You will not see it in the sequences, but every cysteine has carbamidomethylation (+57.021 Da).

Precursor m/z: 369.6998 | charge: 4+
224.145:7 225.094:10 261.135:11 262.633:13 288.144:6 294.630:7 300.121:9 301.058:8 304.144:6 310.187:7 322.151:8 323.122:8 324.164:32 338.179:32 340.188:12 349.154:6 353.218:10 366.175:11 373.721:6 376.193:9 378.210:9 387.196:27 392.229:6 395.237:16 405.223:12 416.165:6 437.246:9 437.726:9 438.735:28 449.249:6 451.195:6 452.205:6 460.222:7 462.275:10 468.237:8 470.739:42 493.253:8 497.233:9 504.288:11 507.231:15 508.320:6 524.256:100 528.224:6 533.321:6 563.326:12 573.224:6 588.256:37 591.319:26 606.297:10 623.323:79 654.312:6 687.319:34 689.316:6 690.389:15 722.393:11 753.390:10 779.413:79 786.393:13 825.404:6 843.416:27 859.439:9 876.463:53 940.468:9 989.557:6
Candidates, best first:
1. VVSHLPGVVHEM[+15.9949]R (99%)
Theoretical neutral mass: 1474.7715 Da
Explained intensity: 67%
Bond coverage: 7 of 12
Protein match: Head-to-tail connector protein (17, Q9B0A4)
Measured neutral mass: 1474.770 Da
Peak assignments: 322.151 [y2], 451.195 [y3], 588.256 [y4], 294.630 [y4++], 687.319 [y5], 786.393 [y6], 843.416 [y7], 940.468 [y8], 470.739 [y8++], 690.389 [b7], 395.237 [b8++], 304.144 [y2-H2O], 387.196 [y3-CH4SO], 524.256 [y4-CH4SO], 262.633 [y4-CH4SO++], 623.323 [y5-CH4SO], 722.393 [y6-CH4SO], 779.413 [y7-CH4SO], 825.404 [y7-H2O], 876.463 [y8-CH4SO], 438.735 [y8-CH4SO++], 989.557 [y9-CH4SO], 405.223 [b4-H2O], 504.288 [b10-H2O++], 324.164 [int. VSH], 353.218 [int. PGVV], 366.175 [int. VHE]

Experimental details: Species sampled: Mycobacterium phage Bxb1. The proteins underwent trypsin digestion. The spectra were recorded on timsTOF Pro 2.